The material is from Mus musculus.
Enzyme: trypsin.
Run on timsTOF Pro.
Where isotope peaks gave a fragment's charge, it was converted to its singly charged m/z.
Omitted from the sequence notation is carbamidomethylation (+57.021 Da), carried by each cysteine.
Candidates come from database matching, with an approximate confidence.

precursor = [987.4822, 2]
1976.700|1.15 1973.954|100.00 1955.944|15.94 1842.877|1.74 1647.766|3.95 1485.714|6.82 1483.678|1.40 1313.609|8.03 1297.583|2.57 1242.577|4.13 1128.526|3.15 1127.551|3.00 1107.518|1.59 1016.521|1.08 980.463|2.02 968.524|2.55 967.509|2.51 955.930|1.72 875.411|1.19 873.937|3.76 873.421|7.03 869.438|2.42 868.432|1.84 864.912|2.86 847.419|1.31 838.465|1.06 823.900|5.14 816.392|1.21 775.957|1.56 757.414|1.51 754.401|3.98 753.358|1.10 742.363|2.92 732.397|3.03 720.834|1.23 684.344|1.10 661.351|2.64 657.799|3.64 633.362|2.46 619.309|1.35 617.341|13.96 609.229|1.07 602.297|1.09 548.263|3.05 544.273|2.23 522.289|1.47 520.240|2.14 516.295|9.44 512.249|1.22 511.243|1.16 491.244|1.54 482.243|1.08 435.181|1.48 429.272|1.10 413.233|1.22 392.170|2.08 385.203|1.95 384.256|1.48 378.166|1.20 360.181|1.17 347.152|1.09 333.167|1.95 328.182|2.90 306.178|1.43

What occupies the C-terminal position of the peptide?
Arginine (R).

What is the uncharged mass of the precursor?
It is 1972.950 Da, since (m/z − 1.00728) × 2 gives that value.

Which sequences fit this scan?
LDVYGLADCVNHTPMLR
Assignment confidence: high

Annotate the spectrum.
y4 516.295 | y5 617.341 | y6 754.401 | y7 868.432 | y8 967.509 | y9 1127.551 | y10 1242.577 | y11 1313.609 | y13^2 742.363 | y14^2 823.900 | y15^2 873.421 | b3 328.182 | b4 491.244 | b5 548.263 | b6 661.351 | b7 732.397 | b8 847.419 | y15-NH3^2 864.912 | y16-H2O 1842.877 | b13-H2O^2 720.834 | a6 633.362 | precursor 1973.954 | internal-DVY 378.166

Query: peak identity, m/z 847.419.
m/z 847.419: b8, the first 8 residues (LDVYGLAD), charge 1+.

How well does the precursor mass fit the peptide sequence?
The theoretical m/z is 987.4822, which gives an error of 0.0 ppm.

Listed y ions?
y4, y5, y6, y7, y8, y9, y10, y11, y13, y14 and y15.

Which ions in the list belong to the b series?
b3, b4, b5, b6, b7 and b8.